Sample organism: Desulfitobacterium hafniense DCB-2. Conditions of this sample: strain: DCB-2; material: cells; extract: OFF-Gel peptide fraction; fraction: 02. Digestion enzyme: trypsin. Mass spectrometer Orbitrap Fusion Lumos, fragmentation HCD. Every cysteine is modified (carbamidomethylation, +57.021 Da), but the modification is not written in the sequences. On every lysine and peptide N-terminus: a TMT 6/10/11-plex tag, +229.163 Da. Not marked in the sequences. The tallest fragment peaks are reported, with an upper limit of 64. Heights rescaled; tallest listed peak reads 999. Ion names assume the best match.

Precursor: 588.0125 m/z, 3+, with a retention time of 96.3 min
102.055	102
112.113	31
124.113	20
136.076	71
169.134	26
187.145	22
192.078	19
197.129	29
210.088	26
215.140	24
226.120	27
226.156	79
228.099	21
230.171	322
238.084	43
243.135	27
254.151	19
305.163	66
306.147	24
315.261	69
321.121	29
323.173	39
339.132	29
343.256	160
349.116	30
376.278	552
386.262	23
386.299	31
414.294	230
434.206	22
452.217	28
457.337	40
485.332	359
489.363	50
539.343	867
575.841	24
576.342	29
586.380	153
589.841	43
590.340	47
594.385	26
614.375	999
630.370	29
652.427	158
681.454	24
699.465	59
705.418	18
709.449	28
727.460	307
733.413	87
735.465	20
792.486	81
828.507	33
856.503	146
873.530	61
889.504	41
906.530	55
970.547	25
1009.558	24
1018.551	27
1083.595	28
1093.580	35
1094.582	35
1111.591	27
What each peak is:
ion	m/z
y1	376.28
y2	539.34
y3	652.43
y4	735.47
y5	792.49
y6	906.53
b1	343.26
b2	414.29
b3	485.33
b4	614.38
b5	727.46
b6	856.50
b7	970.55
y6-NH3	889.50
y7-NH3	1018.55
b5-H2O	709.45
b8-H2O	1009.56
b9-NH3	1093.58
a1	315.26
a2	386.30
a3	457.34
a4	586.38
a5	699.47
a6	828.51
T[Dehydrated]L-CO internal	169.13
T[Dehydrated]L internal	197.13
EL-CO internal	215.14
EL internal	243.14
GT[Dehydrated]L internal	254.15
imm(E)	102.06
imm(Y)	136.08
whole tag	230.17
b9-NH3 13C	1094.58
Sequences that fit:
- LAAELENGT[Dehydrated]LYK	85%
- something else	15%
Modifications: dehydration on T9; Calculated mass: 1761.0078 Da; Matched intensity: 83%; Cleavages seen: 11 of 11; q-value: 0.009; Organism: Desulfitobacterium hafniense